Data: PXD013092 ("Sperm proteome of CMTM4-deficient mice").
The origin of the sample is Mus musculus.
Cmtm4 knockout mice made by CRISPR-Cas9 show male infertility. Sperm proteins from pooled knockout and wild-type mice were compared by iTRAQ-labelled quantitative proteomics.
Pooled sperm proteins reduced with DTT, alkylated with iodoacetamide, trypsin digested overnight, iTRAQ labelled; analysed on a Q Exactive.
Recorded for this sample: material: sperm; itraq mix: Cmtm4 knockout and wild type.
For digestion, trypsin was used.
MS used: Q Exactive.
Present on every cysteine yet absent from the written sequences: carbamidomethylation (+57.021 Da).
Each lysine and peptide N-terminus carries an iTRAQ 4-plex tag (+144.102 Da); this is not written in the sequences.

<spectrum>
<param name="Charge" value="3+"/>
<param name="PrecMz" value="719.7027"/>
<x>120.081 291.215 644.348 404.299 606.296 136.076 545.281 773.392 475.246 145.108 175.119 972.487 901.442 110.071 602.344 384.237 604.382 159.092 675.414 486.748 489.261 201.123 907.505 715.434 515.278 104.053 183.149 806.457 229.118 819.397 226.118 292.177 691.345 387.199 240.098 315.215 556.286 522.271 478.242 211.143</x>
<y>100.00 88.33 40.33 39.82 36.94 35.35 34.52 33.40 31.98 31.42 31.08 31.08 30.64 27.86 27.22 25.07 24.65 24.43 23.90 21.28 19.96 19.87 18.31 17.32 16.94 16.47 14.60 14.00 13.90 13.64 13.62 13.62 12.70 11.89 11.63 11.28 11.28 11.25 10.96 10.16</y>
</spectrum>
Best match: NATNVEQAFMTMAAEIK
Confidence: high
Mods: only the fixed ones
Molecular formula: C87[13C]6H153N23[15N]2O29S2
Monoisotopic mass: 2156.0849 Da
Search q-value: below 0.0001
Protein's organism: Mus musculus
Precursor neutral mass: 2156.086 Da
Order taken from the database: N1-N4, F9-M10, A14-E15
Matched peaks:
  104.053 M immonium
  120.081 F immonium
  145.108 cleaved tag
  201.123 internal-VE-CO
  229.118 internal-VE
  291.215 y1
  404.299 y2
  545.281 b4
  604.382 y4
  644.348 b5
  675.414 y5
  773.392 b6
  806.457 y6
  901.442 b7
  907.505 y7
  972.487 b8